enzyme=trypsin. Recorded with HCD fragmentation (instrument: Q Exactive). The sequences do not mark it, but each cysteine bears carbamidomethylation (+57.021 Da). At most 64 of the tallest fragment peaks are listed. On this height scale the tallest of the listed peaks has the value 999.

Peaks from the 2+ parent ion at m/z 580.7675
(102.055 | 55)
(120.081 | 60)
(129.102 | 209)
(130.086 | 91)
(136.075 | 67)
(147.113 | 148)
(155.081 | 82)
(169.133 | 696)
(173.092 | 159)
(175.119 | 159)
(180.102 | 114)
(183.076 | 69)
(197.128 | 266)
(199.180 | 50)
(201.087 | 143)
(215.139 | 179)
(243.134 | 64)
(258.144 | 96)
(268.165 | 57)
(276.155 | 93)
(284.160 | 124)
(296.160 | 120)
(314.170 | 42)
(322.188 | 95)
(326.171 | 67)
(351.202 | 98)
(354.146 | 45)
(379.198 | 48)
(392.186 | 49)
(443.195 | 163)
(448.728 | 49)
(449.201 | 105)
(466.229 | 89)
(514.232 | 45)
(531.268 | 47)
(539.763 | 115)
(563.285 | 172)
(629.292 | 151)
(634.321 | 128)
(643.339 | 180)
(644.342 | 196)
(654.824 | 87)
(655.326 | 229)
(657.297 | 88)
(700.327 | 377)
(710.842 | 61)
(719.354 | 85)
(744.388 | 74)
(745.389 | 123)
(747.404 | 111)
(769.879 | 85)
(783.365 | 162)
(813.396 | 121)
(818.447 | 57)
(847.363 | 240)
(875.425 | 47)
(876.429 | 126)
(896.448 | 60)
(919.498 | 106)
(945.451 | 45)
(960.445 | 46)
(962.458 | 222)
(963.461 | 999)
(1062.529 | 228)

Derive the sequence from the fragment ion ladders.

From precursor m/z 580.7675 and charge 2+, the neutral mass comes to 1159.520 Da.

y ladder (C-terminus first), start = water + proton (19.018):
y1 147.113: +128.095 = K
y2 276.155: +129.042 = E
y3 466.229: +190.074 = W(+3.99)
y4 629.292: +163.063 = Y
y5 700.327: +71.035 = A
y6 847.363: +147.036 = M(+15.99)
y7 960.445: +113.082 = L/I
From the last y ion to the intact peptide (MH+): 200.08 = maybe A + E; order not shown

Beginning at a proton (1.007), read the b ions from the N-terminus:
b2 201.087: +200.080 = maybe A + E; order not shown
b3 314.170: +113.083 = L/I

Reading, N- to C-terminus: [200.080 Da]LM[Oxidation]AYW[Trp->Kynurenin]EK (unresolved stretches are given as masses). L is written for L/I.

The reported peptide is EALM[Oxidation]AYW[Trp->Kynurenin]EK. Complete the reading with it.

200.080: EA, 200.080 by calculation
Total: 1159.522 Da calculated, 1159.520 Da from the precursor.

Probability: 90%
Annotated peaks: 102.055 a1, 129.102 y1-H2O, 130.086 y1-NH3, 136.075 Imm-Y, 147.113 y1, 173.092 a2, 183.076 b2-H2O, 201.087 b2, 258.144 y2-H2O, 276.155 y2, 296.160 b3-H2O, 314.170 b3, 443.195 b4-H2O, 449.201 y3-NH3, 466.229 y3, 514.232 b5-H2O, 629.292 y4, 700.327 y5, 783.365 y6-CH4SO, 847.363 y6, 896.448 y7-CH4SO, 960.445 y7